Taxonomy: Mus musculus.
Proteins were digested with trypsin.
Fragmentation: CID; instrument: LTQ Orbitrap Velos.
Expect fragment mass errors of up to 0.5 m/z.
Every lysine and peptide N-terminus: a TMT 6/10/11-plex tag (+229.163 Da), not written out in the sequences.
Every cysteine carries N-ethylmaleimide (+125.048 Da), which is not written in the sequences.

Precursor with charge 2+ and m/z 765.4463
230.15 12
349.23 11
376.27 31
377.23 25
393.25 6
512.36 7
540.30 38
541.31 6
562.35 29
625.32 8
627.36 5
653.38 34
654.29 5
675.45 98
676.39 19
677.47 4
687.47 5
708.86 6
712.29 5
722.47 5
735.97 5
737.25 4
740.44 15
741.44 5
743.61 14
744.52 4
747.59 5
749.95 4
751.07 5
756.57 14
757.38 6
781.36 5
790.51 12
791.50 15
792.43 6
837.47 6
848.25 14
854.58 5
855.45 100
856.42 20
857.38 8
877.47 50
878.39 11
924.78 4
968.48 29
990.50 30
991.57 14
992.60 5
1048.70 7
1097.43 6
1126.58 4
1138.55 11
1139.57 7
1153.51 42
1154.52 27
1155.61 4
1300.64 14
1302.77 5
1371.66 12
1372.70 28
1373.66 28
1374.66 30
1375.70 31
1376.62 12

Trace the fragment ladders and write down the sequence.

From precursor m/z 765.4463 and charge 2+, the neutral mass comes to 1528.878 Da.

y series, C-terminal end first, starting from the mass of water plus a proton (19.018):
y1 376.27: +357.25 = K(+229.16)
y2 562.35: +186.08 = W
y3 675.45: +113.10 = L/I
y4 790.51: +115.06 = D
y5 877.47: +86.96 = S
y6 990.50: +113.03 = L/I
y7 1153.51: +163.01 = Y
What remains between the final y ion and the whole peptide (MH+)? 376.38 = F with the terminal +229.16

b series | from N-terminus | start H+ (1.007):
b1 377.23: +376.22 = F with the terminal +229.16
b2 540.30: +163.07 = Y
b3 653.38: +113.08 = L/I
b4 740.44: +87.06 = S
b5 855.45: +115.01 = D
b6 968.48: +113.03 = L/I
Final b -> MH+ less water: 543.39 = perhaps K(+229.16) + W (order unknown)

Peptide: FYISDLWK | calculated mass: 1528.870 Da. These steps cannot tell L from I.

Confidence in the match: very strong
Fragment matches:
349.23  a1
376.27  y1
377.23  b1
512.36  a2
540.30  b2
541.31  b2 isotope
562.35  y2
625.32  a3
653.38  b3
654.29  b3 isotope
675.45  y3
676.39  y3 isotope
722.47  b4-H2O
740.44  b4
741.44  b4 isotope
756.57  precursor-H2O++
790.51  y4
837.47  b5-H2O
855.45  b5
856.42  b5 isotope
877.47  y5
878.39  y5 isotope
968.48  b6
990.50  y6
991.57  y6 isotope
1126.58  a7
1153.51  y7